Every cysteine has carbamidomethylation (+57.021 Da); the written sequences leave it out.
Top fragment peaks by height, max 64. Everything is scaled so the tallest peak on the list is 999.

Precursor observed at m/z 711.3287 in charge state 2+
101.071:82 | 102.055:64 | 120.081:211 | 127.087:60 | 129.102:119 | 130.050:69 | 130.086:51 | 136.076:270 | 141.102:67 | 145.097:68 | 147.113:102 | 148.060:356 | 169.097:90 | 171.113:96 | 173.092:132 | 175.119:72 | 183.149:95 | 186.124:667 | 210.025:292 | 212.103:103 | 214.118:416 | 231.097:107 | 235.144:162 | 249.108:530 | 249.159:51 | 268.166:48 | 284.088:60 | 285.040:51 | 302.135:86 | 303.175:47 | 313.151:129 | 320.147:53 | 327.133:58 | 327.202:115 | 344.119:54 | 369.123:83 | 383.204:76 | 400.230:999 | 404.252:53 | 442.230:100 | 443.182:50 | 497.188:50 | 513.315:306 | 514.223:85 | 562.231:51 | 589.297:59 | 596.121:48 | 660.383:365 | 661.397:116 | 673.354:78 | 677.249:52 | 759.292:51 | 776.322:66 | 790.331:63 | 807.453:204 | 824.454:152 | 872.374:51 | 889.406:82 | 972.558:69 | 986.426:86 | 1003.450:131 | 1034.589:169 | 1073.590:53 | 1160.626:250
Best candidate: NVLDFADNNVATE
ID confidence: 99%
PTMs: none | Elemental formula: C60H92N16O24 | Monoisotopic mass: 1420.6470 Da | Precursor mass error: -2.9 ppm | Cleavages seen: 9 of 12 | Protein: DNA-directed RNA polymerase subunit beta' (rpoC, D8E067) | Organism: Segatella baroniae | Observed mass: 1420.643 Da
Fragment assignments:
- y1, 148.06
- y2, 249.11
- y3, 320.15
- b2, 214.12
- b3, 327.20
- b4, 442.23
- b5, 589.30
- b8, 889.41
- b9, 1003.45
- y1-H2O, 130.05
- y2-H2O, 231.10
- y3-H2O, 302.14
- b8-NH3, 872.37
- b9-NH3, 986.43
- a2, 186.12
- DNN internal, 344.12
- imm. E, 102.06
- imm. F, 120.08

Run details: The sample was sourced from Segatella baroniae B14. Conditions of this sample: strain: B14; material: cells; medium: M2-B. Cleavage enzyme: trypsin. Mass spectrometer: Q Exactive HF. Fragmentation method: HCD.